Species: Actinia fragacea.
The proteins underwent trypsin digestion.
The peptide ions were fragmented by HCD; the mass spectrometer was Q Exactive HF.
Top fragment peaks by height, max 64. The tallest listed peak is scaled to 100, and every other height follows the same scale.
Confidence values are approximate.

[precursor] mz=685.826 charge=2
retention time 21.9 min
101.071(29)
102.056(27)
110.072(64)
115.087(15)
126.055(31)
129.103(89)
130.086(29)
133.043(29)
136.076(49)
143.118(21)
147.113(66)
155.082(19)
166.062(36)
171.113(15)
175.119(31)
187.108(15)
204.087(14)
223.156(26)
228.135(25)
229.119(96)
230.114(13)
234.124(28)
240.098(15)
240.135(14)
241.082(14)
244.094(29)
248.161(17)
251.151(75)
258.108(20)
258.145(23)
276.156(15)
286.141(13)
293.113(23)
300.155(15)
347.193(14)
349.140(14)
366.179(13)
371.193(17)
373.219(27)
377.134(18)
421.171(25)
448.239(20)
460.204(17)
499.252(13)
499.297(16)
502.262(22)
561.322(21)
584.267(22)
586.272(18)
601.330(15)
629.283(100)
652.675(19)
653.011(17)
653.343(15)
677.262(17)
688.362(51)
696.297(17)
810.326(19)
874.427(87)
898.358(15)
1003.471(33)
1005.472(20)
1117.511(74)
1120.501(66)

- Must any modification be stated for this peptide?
  No, none.

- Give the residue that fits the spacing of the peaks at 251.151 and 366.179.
  A gap of 115.028 fits aspartate (D), residue mass 115.027.

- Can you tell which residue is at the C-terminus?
  Residue: lysine (K).

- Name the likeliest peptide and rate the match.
  LHDDDVDITAEK
Confidence in the match: 99%

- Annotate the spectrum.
  y1 at 147.113; y2 at 276.156; y3 at 347.193; y4 at 448.239; y5 at 561.322; y9 at 1005.472; y10 at 1120.501; y11^2+ at 629.283; b2 at 251.151; b3 at 366.179; b7 at 810.326; y1-H2O at 129.103; y1-NH3 at 130.086; y2-H2O at 258.145; a2 at 223.156; imm(E) at 102.056; imm(H) at 110.072

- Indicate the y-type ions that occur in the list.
  y1, y2, y3, y4, y5, y9, y10 and y11.

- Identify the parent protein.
  Large ribosomal subunit protein P1 (LOC116286508, A0A6P8H8Z8, Actinia tenebrosa), residues 16 to 27.

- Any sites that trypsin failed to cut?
  Count: 0.